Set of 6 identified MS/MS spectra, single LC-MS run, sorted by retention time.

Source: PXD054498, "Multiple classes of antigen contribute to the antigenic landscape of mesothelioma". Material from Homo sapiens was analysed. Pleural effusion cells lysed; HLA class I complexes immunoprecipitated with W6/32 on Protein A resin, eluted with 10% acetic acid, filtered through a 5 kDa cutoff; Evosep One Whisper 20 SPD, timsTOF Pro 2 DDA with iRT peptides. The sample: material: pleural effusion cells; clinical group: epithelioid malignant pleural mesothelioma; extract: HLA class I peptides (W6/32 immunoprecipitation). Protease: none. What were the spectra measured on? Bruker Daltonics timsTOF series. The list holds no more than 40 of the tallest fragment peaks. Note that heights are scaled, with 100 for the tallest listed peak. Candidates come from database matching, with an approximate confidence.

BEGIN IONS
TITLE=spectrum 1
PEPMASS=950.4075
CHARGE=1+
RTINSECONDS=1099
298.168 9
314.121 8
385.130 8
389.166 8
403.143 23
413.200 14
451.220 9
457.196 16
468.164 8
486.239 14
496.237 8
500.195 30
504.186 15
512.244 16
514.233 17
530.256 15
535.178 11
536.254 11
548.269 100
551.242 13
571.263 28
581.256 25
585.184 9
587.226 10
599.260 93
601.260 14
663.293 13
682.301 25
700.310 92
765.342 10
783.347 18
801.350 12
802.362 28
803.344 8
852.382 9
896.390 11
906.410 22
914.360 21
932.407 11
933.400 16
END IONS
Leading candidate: GETDPVTTM
Probability: 99%
Peak annotations: 451.220 y4, 548.269 y5, 663.293 y6, 403.143 b4, 500.195 b5, 599.260 b6, 700.310 b7, 801.350 b8, 530.256 y5-H2O, 385.130 b4-H2O, 581.256 b6-H2O, 682.301 b7-H2O, 783.347 b8-H2O, 571.263 a6, 932.407 precursor-H2O, 298.168 internal PVT, 413.200 internal TDPV

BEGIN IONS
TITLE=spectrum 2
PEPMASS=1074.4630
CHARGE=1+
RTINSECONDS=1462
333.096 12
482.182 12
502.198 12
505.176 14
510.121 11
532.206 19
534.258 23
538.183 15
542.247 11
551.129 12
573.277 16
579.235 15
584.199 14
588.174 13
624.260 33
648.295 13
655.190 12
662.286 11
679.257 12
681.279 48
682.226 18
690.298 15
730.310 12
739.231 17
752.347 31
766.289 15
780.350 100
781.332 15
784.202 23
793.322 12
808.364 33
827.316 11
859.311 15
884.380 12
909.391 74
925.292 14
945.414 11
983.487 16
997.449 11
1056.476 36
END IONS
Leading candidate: HEIEDGVEF
Probability: 99%
Peak annotations: 808.364 y7, 624.260 b5, 681.279 b6, 780.350 b7, 909.391 b8, 752.347 a7

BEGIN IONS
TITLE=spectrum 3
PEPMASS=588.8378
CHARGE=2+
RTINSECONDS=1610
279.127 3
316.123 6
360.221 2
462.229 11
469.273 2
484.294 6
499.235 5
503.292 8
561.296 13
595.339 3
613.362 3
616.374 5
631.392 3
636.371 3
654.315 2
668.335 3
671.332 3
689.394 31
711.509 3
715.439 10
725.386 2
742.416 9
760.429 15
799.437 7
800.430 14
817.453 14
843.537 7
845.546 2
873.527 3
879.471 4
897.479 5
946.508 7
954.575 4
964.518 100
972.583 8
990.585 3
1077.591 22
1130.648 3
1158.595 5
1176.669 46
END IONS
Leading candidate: VIFQKVKEW
Probability: 99%
Peak annotations: 462.229 y3, 561.296 y4, 689.394 y5, 817.453 y6, 964.518 y7, 1077.591 y8, 360.221 b3, 616.374 b5, 715.439 b6, 843.537 b7, 972.583 b8, 316.123 y2-H2O, 799.437 y6-H2O, 800.430 y6-NH3, 946.508 y7-H2O, 954.575 b8-H2O, 1176.669 precursor, 503.292 internal FQKV

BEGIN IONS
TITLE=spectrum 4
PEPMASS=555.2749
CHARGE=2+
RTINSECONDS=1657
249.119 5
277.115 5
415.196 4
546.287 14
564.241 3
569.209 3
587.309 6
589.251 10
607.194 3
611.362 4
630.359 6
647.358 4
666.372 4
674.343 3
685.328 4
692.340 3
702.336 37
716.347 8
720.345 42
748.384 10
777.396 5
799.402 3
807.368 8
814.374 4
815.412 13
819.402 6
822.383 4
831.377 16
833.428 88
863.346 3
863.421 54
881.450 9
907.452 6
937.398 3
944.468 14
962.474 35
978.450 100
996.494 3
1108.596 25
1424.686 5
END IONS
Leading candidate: FEIRTTDDL
Probability: 99%
Peak annotations: 564.241 y5, 720.345 y6, 833.428 y7, 962.474 y8, 277.115 b2, 546.287 b4, 647.358 b5, 748.384 b6, 863.421 b7, 978.450 b8, 702.336 y6-H2O, 815.412 y7-H2O, 944.468 y8-H2O, 249.119 a2

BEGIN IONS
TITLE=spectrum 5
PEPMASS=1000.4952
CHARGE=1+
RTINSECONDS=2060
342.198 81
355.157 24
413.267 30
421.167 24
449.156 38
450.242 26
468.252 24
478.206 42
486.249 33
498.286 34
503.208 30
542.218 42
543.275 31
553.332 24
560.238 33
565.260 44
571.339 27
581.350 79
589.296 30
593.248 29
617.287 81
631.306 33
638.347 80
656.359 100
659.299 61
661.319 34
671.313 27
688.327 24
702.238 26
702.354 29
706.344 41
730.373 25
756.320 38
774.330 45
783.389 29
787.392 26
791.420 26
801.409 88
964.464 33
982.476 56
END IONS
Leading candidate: LIDVGTGYY
Probability: 99%
Peak annotations: 503.208 y4, 560.238 y5, 659.299 y6, 774.330 y7, 342.198 b3, 498.286 b5, 656.359 b7, 542.218 y5-H2O, 756.320 y7-H2O, 638.347 b7-H2O, 801.409 b8-H2O, 982.476 precursor-H2O

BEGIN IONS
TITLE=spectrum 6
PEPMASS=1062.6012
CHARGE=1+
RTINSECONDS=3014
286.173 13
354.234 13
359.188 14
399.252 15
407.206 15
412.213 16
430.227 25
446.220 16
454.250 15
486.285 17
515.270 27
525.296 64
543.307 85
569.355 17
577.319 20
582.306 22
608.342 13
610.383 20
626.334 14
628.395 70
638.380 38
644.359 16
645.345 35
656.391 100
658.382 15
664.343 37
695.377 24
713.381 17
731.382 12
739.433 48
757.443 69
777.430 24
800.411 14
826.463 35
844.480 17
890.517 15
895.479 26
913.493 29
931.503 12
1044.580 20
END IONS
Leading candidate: TAILSGITSSL
Probability: 99%
Peak annotations: 407.206 y4, 577.319 y6, 664.343 y7, 777.430 y8, 890.517 y9, 286.173 b3, 399.252 b4, 486.285 b5, 543.307 b6, 656.391 b7, 757.443 b8, 844.480 b9, 931.503 b10, 525.296 b6-H2O, 638.380 b7-H2O, 739.433 b8-H2O, 826.463 b9-H2O, 913.493 b10-H2O, 628.395 a7, 1044.580 precursor-H2O, 359.188 internal SGIT